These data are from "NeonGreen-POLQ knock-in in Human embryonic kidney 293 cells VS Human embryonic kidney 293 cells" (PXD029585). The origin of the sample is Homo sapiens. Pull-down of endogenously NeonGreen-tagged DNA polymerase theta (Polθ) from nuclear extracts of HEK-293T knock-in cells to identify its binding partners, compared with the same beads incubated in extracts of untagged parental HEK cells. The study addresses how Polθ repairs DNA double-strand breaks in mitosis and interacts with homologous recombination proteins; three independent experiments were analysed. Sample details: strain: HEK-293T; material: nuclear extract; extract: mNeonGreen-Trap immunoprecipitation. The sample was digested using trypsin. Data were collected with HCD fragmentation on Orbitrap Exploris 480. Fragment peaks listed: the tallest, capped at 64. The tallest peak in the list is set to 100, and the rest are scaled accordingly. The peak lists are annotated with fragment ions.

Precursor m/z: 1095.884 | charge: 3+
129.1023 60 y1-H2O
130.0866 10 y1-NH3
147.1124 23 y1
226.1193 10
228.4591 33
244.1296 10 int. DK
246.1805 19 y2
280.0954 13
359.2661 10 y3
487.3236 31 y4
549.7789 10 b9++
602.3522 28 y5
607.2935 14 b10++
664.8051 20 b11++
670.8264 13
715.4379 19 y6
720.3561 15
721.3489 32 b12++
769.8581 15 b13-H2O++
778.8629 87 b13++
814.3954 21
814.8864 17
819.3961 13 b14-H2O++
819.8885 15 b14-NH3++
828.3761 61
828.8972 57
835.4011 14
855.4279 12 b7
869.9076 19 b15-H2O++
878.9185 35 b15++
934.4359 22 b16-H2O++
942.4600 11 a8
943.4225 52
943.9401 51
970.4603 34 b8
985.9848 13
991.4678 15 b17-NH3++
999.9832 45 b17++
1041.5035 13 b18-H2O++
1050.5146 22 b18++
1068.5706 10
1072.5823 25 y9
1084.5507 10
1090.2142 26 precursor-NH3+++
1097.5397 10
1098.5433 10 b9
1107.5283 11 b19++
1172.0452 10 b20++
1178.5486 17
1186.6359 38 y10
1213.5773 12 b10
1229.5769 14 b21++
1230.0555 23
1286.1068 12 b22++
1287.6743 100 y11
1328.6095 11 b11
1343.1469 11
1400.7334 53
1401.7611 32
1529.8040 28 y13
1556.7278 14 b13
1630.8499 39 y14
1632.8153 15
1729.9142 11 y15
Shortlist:
- TDKPRQEDKDDLDVTELTNEDLLDQLVK (99%)
Modified residues: none; Theoretical neutral mass: 3284.6260 Da; Matched intensity: 65%; Protein match: Lamina-associated polypeptide 2, isoform alpha (TMPO, P42166); Organism: Homo sapiens; Observed mass: 3284.630 Da; Residues the ladder does not order: T1-E7, E16-L17